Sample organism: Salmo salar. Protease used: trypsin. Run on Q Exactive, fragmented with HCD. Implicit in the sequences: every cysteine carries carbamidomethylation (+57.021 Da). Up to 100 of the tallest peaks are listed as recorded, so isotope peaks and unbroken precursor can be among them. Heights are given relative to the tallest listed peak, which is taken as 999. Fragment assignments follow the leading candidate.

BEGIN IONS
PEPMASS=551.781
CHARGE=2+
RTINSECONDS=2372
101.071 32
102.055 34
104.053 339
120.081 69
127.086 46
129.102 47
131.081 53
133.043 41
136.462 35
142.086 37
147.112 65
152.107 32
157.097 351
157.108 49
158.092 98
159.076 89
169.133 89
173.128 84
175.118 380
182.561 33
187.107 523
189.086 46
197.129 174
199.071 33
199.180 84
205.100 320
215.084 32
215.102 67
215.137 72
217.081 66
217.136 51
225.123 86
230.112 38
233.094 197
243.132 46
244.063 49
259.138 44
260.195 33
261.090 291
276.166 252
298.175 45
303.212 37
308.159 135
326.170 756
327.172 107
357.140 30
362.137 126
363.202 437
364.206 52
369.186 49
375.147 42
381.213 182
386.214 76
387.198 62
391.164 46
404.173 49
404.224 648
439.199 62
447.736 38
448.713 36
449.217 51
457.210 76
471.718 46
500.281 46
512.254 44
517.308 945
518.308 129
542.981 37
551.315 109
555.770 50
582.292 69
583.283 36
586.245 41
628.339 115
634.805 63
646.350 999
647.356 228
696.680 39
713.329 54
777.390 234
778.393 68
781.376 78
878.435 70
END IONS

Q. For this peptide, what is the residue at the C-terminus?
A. R, arginine.

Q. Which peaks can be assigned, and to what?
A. 175.118 = y1, 276.166 = y2, 404.224 = y3, 517.308 = y4, 646.350 = y5, 777.390 = y6, 878.435 = y7, 225.123 = b2, 326.170 = b3, 457.210 = b4, 157.108 = y1-H2O, 158.092 = y1-NH3, 259.138 = y2-NH3, 386.214 = y3-H2O, 387.198 = y3-NH3, 500.281 = y4-NH3, 628.339 = y5-H2O, 308.159 = b3-H2O, 439.199 = b4-H2O, 197.129 = a2, 298.175 = a3, 205.100 = internal-TM-CO, 215.084 = internal-TM-H2O, 215.137 = internal-LT, 230.112 = internal-QT, 233.094 = internal-TM, 243.132 = internal-EI, 261.090 = internal-ME, 362.137 = internal-TME, 101.071 = Q immonium, 102.055 = E immonium, 104.053 = M immonium, 327.172 = b3 iso1, 518.308 = y4 iso1, 647.356 = y5 iso1, 778.393 = y6 iso1

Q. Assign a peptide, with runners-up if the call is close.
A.
1. [Gln->pyro-Glu]-QLTMEIQTR (very high, 99%)